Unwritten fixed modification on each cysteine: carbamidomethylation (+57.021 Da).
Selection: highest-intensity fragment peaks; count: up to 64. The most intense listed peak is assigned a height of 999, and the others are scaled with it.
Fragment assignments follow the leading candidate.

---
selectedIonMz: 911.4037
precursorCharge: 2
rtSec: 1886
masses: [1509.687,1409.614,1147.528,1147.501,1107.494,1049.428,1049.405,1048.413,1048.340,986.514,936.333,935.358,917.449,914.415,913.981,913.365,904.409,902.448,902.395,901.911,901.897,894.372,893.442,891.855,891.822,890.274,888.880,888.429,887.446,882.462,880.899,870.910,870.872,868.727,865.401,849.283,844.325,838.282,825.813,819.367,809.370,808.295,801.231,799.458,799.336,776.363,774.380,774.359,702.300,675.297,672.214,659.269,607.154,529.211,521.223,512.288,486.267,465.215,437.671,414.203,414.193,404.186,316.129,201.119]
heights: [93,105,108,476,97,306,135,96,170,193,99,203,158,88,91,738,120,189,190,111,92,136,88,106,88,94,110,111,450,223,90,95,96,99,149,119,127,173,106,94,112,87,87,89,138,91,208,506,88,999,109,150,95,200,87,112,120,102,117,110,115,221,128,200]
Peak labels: y3 +NDR at 404.186, y6 +GDV at 675.297, y7 +V at 774.380, y8 +L at 887.446, y9 +V at 986.514, b4 at 414.203, b5 +D at 529.211, b8 +CM[+15.9949]V at 935.358, b10 +LV at 1147.501, b6-NH3 at 672.214, precursor-H2O++ at 902.395
Peptide: ANEVDCM[+15.9949]VLVGDVNDR
Reliability: fairly confident
Competing matches: none
PTMs: oxidation on M7 | Molecular formula: C72H120N22O29S2 | Calculated mass: 1820.8033 Da | Intensity explained: 31% | Cleavages seen: 7 of 15 | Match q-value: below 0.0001 | Precursor neutral mass: 1820.793 Da | Order not fixed by the main ion series: A1-V4, C6-M7, G11-V13, N14-R16

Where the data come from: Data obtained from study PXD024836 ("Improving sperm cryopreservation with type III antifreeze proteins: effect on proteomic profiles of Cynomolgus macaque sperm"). The proteins had been digested by trypsin. MS instrument: timsTOF Pro.